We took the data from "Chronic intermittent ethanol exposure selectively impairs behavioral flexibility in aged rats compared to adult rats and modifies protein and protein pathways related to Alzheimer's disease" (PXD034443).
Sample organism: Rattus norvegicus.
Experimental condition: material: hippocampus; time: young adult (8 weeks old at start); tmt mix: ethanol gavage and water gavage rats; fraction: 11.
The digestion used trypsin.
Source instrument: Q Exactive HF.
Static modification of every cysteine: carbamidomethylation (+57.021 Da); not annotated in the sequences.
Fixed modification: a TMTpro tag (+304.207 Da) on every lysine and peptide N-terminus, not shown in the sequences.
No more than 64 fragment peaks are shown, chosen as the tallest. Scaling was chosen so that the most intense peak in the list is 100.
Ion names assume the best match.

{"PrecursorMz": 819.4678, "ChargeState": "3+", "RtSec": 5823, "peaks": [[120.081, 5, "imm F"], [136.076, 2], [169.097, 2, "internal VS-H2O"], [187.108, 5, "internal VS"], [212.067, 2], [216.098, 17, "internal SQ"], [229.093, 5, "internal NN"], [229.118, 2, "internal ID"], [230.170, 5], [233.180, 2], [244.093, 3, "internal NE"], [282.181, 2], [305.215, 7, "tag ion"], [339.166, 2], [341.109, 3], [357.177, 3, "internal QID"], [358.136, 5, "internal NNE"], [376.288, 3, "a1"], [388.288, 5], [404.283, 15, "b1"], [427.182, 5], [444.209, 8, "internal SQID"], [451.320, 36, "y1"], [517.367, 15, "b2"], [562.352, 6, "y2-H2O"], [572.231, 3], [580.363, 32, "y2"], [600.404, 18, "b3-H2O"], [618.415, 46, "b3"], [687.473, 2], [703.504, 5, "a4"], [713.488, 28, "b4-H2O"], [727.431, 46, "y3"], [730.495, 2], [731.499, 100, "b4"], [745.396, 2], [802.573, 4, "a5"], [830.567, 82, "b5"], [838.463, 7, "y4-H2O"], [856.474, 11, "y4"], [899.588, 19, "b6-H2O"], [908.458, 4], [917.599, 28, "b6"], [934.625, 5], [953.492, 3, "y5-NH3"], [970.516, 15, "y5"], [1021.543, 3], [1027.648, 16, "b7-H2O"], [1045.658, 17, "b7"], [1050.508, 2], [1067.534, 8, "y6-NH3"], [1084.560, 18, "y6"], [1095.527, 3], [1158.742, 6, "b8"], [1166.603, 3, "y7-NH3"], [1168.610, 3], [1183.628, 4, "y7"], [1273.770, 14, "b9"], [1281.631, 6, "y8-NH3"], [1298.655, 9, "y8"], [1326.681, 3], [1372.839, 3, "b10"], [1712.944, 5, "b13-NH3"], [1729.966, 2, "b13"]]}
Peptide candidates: {"VLTLVSQIDVNNEFEK": "99%"}
PTMs: only the fixed ones
Elemental formula: C98[13C]14H184N22[15N]4O34
Calculated monoisotopic mass: 2455.3819 Da
Precursor neutral mass: 2455.382 Da
Stretches of unproven order: none